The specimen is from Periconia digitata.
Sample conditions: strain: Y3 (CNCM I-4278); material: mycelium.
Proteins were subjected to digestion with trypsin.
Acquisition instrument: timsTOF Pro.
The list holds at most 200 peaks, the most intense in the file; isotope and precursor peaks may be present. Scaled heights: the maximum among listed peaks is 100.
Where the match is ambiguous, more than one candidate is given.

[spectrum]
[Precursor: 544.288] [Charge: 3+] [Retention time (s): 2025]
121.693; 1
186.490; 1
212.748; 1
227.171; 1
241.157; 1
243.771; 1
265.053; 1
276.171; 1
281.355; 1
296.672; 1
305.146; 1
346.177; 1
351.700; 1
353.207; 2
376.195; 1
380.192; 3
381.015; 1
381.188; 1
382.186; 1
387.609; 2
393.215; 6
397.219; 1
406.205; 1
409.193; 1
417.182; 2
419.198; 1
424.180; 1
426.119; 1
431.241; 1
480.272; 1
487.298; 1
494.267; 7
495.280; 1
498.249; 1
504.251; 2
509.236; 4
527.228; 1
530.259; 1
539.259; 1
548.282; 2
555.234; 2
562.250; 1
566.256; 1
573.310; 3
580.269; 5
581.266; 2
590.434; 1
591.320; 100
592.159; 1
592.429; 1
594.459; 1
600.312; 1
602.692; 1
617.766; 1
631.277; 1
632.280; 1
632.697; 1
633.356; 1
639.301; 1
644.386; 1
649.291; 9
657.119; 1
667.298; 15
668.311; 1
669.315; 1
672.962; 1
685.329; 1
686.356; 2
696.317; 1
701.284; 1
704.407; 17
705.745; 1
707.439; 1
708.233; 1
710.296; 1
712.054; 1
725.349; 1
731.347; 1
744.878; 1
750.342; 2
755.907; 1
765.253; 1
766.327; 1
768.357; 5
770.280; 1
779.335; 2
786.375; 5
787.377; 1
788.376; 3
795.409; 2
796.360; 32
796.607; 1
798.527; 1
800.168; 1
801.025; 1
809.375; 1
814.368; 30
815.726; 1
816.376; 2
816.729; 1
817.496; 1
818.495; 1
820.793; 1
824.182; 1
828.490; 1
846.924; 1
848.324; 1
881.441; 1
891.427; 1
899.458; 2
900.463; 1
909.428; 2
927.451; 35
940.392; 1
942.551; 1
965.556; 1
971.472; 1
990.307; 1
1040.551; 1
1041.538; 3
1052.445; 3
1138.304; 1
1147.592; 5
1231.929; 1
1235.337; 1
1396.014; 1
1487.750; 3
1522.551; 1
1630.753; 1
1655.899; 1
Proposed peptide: EIHEASFILPTFAR
How sure: 99%
Next best: none
Modifications: none
Molecular formula: C76H115N19O21
Calculated mass: 1629.8515 Da
Share of listed intensity explained: 75%
Cleavages seen: 9 of 13
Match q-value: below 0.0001
Taxon: Periconia digitata
Precursor neutral mass: 1629.842 Da
Order not fixed by the main ion series: E1-H3, F12-R14
Annotated peaks: 393.215 y3, 494.267 y4, 591.320 y5, 704.407 y6, 817.496 y7, 380.192 b3, 509.236 b4, 580.269 b5, 667.298 b6, 814.368 b7, 927.451 b8, 1040.551 b9, 376.195 y3-NH3, 573.310 y5-H2O, 686.356 y12-NH3 2+, 562.250 b5-H2O, 649.291 b6-H2O, 796.360 b7-H2O, 909.428 b8-H2O, 639.301 a6, 786.375 a7, 899.458 a8, 346.177 internal PTF, 787.377 a7 isotope, 900.463 a8 isotope